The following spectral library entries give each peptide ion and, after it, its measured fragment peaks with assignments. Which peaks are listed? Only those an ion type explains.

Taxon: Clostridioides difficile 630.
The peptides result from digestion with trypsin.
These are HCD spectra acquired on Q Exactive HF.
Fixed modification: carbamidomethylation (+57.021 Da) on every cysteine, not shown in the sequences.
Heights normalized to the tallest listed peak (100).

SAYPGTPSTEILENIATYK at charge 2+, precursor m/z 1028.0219
129.10	34	y(1)-H2O+
130.09	10	y(1)-NH3+
136.08	98	immonium Y
147.11	11	y(1)+
155.08	30	internal-PG
228.13	27	internal-NI
238.12	13	internal-PGT-H2O
256.13	63	internal-PGT
310.18	26	y(2)+
411.22	12	y(3)+
419.19	7	b(4)+
482.26	15	y(4)+
559.25	15	b(6)-H2O+
577.26	11	b(6)+
709.39	11	y(6)+
739.89	24	y(13)++
781.41	32	y(14)-H2O++
838.43	13	y(7)+
858.45	33	y(16)-H2O++
867.45	58	y(16)++
951.51	24	y(8)+
1064.60	24	y(9)+
1193.65	9	y(10)+
1381.73	12	y(12)+
1478.77	100	y(13)+
Match probability: 0.99